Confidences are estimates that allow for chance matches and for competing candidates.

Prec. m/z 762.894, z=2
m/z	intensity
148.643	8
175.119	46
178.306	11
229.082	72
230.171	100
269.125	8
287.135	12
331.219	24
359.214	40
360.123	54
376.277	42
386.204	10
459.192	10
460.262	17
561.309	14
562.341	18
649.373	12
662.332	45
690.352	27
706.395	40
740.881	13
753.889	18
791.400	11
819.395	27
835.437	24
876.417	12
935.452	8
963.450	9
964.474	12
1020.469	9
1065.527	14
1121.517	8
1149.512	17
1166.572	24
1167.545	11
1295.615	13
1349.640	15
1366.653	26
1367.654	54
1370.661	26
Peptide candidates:
* (+229.16)-ETTEEGSGEK(+229.16) (very high, 99%)
Chemical formula: C57[13C]8H107N13[15N]2O26
Calculated mass: 1523.7721 Da
Precursor neutral mass: 1523.773 Da
Fragment matches: 376.277 y(1); 562.341 y(3); 649.373 y(4); 706.395 y(5); 835.437 y(6); 964.474 y(7); 1065.527 y(8); 1166.572 y(9); 359.214 b(1); 460.262 b(2); 561.309 b(3); 690.352 b(4); 819.395 b(5); 876.417 b(6); 963.450 b(7); 1020.469 b(8); 1149.512 b(9); 331.219 a(1); 791.400 a(5); 935.452 a(7); 1121.517 a(9); 753.889 p-H2O 2+; 230.171 intact tag

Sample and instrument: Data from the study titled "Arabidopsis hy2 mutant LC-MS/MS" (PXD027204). Taxonomy: Arabidopsis thaliana. The sample: strain: Col-4; material: seedlings; genotype: wild type; medium: half-strength Murashige and Skoog, 1% sucrose, agar; fraction: 5. enzyme=trypsin. Instrument used: Orbitrap Fusion Lumos. Fragmentation used: HCD.